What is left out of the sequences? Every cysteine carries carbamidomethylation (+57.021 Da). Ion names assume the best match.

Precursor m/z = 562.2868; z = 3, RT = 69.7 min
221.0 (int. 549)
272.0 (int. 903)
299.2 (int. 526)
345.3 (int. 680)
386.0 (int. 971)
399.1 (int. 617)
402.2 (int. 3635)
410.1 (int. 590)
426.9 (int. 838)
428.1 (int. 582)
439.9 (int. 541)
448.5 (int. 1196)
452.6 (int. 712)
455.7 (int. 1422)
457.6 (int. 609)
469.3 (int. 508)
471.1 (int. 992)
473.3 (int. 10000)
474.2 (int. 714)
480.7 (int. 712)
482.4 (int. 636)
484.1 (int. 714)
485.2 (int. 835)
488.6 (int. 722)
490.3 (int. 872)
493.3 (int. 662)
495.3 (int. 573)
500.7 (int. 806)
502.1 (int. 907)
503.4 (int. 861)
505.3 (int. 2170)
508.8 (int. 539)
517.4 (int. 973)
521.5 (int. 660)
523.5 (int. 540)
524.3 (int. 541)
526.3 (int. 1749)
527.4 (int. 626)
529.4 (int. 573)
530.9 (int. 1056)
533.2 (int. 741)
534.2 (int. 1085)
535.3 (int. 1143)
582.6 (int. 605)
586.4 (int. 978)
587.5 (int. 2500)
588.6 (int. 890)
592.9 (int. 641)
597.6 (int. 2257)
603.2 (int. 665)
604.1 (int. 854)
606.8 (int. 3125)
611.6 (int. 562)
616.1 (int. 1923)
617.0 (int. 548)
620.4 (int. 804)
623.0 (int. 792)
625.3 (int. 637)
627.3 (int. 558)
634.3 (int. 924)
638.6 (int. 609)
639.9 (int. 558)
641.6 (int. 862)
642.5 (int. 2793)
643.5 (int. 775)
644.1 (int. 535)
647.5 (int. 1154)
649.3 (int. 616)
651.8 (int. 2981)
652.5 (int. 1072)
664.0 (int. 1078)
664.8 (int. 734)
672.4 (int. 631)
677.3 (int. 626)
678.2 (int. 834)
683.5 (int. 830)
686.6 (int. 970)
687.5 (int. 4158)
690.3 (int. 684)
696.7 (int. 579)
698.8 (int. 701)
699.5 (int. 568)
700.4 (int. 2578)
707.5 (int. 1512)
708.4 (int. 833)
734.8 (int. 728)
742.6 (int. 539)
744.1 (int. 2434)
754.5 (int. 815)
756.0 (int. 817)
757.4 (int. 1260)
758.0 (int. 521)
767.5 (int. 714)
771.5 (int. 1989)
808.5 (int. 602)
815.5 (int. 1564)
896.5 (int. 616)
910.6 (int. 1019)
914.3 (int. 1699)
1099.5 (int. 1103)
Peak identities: 345.3 [y3], 402.2 [y4], 473.3 [y5], 474.2 [y5+i], 493.3 [b10(2+)], 535.3 [y11(2+)], 586.4 [y6], 606.8 [b12(2+)], 620.4 [y13(2+)], 642.5 [b13(2+)], 664.0 [y14(2+)], 700.4 [y7], 707.5 [y15(2+)], 754.5 [y8-NH3], 756.0 [b16(2+)], 771.5 [y8], 815.5 [b8], 914.3 [b9], 1099.5 [b11]
Match: (pyro)-QCSSGLQAVANIAGGIR
Probability correct: 0.99
PTMs: cyclisation to pyroglutamate on the N-terminus
Cleavages seen: 12 of 16
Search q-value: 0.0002
Neutral mass: 1683.839 Da
Residues the ladder does not order: Q1-C2, G5-L6, Q7-A8, G15-I16

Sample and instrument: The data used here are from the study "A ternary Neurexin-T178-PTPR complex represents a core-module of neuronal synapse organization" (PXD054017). Organisms in this study: Mus musculus and Rattus norvegicus. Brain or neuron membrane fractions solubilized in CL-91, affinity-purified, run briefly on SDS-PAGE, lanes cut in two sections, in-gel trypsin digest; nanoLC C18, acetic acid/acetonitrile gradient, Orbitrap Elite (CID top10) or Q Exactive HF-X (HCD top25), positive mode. Recorded for this sample: material: brain membrane fraction; treatment: affinity purification with anti-GBRA1; method: Orbitrap Elite, CID top10. For digestion, trypsin was used. Fragments were measured at unit resolution, so match them within 0.5 m/z.